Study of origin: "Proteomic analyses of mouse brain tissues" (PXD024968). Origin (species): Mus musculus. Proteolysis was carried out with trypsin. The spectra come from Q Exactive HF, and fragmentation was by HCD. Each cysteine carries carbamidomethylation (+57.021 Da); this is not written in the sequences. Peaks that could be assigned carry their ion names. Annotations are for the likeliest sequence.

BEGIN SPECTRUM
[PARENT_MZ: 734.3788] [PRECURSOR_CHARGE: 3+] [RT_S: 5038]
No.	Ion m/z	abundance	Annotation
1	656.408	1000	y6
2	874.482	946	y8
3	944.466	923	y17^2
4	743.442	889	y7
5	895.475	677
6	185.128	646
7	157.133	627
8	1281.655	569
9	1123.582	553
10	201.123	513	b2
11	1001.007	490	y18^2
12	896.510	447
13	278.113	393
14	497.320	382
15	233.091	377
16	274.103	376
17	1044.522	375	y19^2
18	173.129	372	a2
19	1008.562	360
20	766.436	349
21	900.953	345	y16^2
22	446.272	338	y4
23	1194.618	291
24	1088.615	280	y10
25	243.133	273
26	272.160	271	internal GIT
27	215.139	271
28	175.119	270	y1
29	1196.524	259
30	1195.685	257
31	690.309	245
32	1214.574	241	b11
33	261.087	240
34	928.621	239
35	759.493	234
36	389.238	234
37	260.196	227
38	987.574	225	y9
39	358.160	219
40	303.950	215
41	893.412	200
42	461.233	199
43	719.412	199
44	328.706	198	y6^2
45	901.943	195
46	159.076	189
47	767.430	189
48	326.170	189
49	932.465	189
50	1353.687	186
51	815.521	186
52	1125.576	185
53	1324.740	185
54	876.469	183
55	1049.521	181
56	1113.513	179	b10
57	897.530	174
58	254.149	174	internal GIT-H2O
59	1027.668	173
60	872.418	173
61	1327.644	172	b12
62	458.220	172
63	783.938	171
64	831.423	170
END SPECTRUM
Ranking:
* LSISGNYNLETLMSPLGITR plus a sodium ion in place of a proton (+21.982 Da), site not determined | high
Taxon: Mus musculus | Neutral mass: 2200.115 Da